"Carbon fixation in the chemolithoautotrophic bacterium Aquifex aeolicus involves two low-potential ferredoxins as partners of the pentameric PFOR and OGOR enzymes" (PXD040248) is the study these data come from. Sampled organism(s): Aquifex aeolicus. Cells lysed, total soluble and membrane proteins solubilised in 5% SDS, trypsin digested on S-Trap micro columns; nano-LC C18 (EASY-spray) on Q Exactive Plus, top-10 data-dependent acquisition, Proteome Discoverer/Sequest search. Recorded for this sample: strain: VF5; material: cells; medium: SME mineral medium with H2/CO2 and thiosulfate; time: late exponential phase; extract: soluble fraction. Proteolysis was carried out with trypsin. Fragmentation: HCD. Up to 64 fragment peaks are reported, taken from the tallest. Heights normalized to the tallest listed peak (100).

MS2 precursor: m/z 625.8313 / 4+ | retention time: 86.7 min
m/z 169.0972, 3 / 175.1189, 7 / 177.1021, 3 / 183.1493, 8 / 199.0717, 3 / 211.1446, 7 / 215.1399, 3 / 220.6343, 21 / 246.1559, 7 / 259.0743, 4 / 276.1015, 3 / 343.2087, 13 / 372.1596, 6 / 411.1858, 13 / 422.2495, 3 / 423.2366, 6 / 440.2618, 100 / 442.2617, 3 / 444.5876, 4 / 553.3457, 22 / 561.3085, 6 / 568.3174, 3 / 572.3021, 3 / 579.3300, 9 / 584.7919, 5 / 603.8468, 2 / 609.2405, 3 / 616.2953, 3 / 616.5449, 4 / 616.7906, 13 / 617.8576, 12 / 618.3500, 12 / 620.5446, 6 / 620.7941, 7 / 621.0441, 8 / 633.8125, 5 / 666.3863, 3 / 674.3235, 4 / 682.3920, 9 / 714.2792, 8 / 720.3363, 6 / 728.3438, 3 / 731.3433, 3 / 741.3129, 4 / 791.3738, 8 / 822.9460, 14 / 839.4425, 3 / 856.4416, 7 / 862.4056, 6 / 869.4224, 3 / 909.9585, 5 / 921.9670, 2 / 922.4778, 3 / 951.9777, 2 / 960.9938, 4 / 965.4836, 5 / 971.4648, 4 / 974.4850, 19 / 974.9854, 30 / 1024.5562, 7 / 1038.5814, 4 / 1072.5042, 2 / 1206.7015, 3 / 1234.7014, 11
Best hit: LPPRDPYKAPVPPTDC(pam)EIPPAR, probability 90%
Modified residues: propionamide on C16; Precursor error: +0.7 ppm; Bonds covered: 16 of 21; From protein: Ferredoxin oxidoreductase alpha subunit (forA2, O67229); Location: 203-224; Organism: Aquifex aeolicus; Measured neutral mass: 2499.296 Da
Ion assignments:
169.0972,internal-AP
175.1189,y1
183.1493,a2
211.1446,b2
220.6343,y4^2
246.1559,y2
343.2087,y3
411.1858,internal-PPTD
422.2495,y4-18
423.2366,y4-17
440.2618,y4
444.5876,b12^3
553.3457,y5
561.3085,b5-18
568.3174,b10^2
579.3300,b5
617.8576,b11^2
633.8125,y11^2
666.3863,b12^2
682.3920,y6
714.2792,internal-PPTDC(pam)E
822.9460,b15^2
839.4425,b7
856.4416,y7
909.9585,b16^2
965.4836,b17-18^2
971.4648,y8
974.4850,b17^2
974.9854,b17^2 M+1
1038.5814,b9
1072.5042,y9
1206.7015,a11
1234.7014,b11